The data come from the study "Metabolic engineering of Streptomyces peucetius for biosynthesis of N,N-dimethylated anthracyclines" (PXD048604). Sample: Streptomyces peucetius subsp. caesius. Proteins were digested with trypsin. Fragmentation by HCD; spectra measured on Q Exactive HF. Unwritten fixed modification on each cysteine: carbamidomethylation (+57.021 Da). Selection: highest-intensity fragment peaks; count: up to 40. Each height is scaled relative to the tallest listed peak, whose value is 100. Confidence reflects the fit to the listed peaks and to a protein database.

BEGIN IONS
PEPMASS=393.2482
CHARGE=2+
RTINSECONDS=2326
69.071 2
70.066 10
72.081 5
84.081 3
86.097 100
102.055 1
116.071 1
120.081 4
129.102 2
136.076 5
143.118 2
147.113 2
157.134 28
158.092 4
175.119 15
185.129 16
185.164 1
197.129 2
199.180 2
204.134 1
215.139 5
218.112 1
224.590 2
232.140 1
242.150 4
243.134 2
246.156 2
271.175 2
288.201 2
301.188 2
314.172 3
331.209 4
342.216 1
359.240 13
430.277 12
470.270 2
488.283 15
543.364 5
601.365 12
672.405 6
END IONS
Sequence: LAIEALR, confident, 99%
Modified residues: none
Theoretical neutral mass: 784.4807 Da
Matched intensity: 75%
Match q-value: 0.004
Annotation: y1 (175.119), y2 (288.201), y3 (359.240), y4 (488.283), y5 (601.365), y5 2+ (301.188), y6 (672.405), b2 (185.129), y1-NH3 (158.092), y2-NH3 (271.175), y3-NH3 (342.216), y4-H2O (470.270), a2 (157.134), int(IE-CO) (215.139), int(IE) (243.134), int(AIE) (314.172), Imm-L/I (86.097), Imm-E (102.055)